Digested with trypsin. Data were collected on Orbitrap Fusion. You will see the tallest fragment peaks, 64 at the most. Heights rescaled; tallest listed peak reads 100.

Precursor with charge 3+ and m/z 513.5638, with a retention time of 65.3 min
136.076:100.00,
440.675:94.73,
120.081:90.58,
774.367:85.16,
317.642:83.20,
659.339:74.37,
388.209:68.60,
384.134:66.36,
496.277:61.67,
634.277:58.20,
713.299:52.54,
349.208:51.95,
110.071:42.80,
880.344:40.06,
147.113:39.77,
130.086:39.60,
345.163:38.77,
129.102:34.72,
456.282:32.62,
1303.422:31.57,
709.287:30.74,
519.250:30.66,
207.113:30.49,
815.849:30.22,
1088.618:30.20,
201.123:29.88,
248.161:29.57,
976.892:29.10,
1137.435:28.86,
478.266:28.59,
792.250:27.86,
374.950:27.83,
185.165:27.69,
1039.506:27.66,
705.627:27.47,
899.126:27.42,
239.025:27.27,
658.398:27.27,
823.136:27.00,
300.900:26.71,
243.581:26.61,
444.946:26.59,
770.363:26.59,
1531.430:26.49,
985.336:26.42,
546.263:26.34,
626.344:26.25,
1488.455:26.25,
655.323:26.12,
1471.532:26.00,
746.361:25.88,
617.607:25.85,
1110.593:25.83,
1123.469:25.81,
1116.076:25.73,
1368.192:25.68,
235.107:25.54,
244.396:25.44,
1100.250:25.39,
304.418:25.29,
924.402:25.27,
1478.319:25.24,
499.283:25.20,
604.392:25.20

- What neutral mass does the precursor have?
  M = (m/z − 1.00728) × 3 = 1537.670 Da.

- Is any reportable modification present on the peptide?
  No.

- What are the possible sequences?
  LHHMDMDYFTTK (99%)

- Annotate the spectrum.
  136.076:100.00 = imm. Y,
440.675:94.73 = b(7)^2+,
120.081:90.58 = imm. F,
774.367:85.16 = y(6),
317.642:83.20 = b(5)^2+,
659.339:74.37 = y(5),
388.209:68.60 = b(3),
384.134:66.36 = internal HMD,
496.277:61.67 = y(4),
634.277:58.20 = b(5),
713.299:52.54 = y(11)^2+,
349.208:51.95 = y(3),
110.071:42.80 = imm. H,
880.344:40.06 = b(7),
147.113:39.77 = y(1),
130.086:39.60 = y(1)-NH3,
345.163:38.77 = ?,
129.102:34.72 = y(1)-H2O,
456.282:32.62 = ?,
1303.422:31.57 = ?,
709.287:30.74 = ?,
519.250:30.66 = b(4),
207.113:30.49 = ?,
815.849:30.22 = ?,
1088.618:30.20 = ?,
201.123:29.88 = ?,
248.161:29.57 = y(2),
976.892:29.10 = ?,
1137.435:28.86 = ?,
478.266:28.59 = y(4)-H2O,
792.250:27.86 = ?,
374.950:27.83 = ?,
185.165:27.69 = ?,
1039.506:27.66 = ?,
705.627:27.47 = ?,
899.126:27.42 = ?,
239.025:27.27 = ?,
658.398:27.27 = ?,
823.136:27.00 = ?,
300.900:26.71 = ?,
243.581:26.61 = ?,
444.946:26.59 = ?,
770.363:26.59 = ?,
1531.430:26.49 = ?,
985.336:26.42 = ?,
546.263:26.34 = ?,
626.344:26.25 = ?,
1488.455:26.25 = ?,
655.323:26.12 = ?,
1471.532:26.00 = ?,
746.361:25.88 = ?,
617.607:25.85 = ?,
1110.593:25.83 = ?,
1123.469:25.81 = ?,
1116.076:25.73 = ?,
1368.192:25.68 = ?,
235.107:25.54 = ?,
244.396:25.44 = ?,
1100.250:25.39 = ?,
304.418:25.29 = ?,
924.402:25.27 = ?,
1478.319:25.24 = ?,
499.283:25.20 = ?,
604.392:25.20 = ?

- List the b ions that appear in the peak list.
  b3, b4, b5 and b7.

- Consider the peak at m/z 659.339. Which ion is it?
  Identity of m/z 659.339: y(5) - the last 5 residues (YFTTK), charge 1+.

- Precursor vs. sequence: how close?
  Taking 513.5637 as the calculated m/z, the error equals +0.1 ppm.